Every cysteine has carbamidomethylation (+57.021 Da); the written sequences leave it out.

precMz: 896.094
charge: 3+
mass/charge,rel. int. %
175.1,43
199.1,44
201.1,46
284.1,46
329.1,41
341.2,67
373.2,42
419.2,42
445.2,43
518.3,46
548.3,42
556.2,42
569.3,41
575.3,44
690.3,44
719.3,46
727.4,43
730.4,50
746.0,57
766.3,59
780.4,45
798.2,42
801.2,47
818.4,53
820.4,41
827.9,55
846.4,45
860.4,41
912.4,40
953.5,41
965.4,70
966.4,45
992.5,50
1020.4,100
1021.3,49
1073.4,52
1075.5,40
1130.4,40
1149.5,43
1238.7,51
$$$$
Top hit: RTYEQGEGVPCLFAIFQDASGQGR [very likely, 90%]
PTMs: only the fixed ones; Molecular formula: C116H176N34O38S; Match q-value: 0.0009; Protein match: Ketol-acid reductoisomerase (NADP(+)) (ilvC, Q10WP7); Organism: Trichodesmium erythraeum; Measured neutral mass: 2685.260 Da; Order not shown by the fragments: R1-E7, G8-V9, P10-F13, A14-I15, A19-G23
Assigned peaks:
1020.4	b(9)
965.4	y(9)
818.4	y(8)
1021.3	b(9) 13C
846.4	b(7)-H2O
966.4	y(9) 13C
575.3	y(6)
690.3	y(7)
1149.5	y(11)
175.1	y(1)
912.4	y(17)++

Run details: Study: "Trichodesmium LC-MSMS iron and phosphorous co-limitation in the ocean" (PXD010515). Source organism: Trichodesmium erythraeum IMS101. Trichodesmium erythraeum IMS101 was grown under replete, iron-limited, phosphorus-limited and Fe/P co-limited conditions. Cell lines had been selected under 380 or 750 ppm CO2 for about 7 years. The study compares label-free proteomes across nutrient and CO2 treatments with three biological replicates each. Digestion enzyme: trypsin. Spectra were acquired on Orbitrap Fusion. Fragments were measured at unit resolution, so match them within 0.5 m/z.